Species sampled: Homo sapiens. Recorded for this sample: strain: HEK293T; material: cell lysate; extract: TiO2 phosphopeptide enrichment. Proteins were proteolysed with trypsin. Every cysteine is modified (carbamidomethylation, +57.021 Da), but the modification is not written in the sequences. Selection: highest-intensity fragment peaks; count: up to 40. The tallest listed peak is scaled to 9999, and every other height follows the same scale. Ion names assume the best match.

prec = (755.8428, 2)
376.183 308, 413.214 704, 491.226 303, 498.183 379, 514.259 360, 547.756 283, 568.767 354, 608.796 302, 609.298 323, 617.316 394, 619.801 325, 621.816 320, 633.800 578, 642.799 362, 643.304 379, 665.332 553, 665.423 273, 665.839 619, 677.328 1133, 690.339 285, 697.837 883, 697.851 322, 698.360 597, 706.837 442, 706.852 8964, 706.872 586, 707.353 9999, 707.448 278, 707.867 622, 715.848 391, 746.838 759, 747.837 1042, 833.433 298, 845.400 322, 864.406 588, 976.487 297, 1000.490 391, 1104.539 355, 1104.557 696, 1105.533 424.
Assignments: {"413.214": "y(3)", "514.259": "y(4)", "677.328": "y(5)", "976.487": "y(7)", "1104.539": "y(8)", "665.332": "y(10) 2+", "845.400": "y(6)-H2O", "1000.490": "b(8)-H3PO4", "633.800": "b(10)-H3PO4 2+", "706.852": "parent-H3PO4 2+", "746.838": "parent-H2O 2+", "665.839": "y(10) 2+ 13C", "707.353": "parent-H3PO4 2+ 13C", "1105.533": "y(8) 13C"}
Best hit: T(ph)PQQLWYTHEK (confidence 99%)
Molecular formula: C66H96N17O22P; Calculated mass: 1509.6653 Da; Precursor error: +3.8 ppm; Intensity explained: 69%; Backbone bonds with an ion: 6 of 10; From protein: Nucleolar transcription factor 1 (UBTF, P17480); Location: 201-211; Observed mass: 1509.671 Da; Residues the ladder does not order: P2-Q3, L5-W6, H9-K11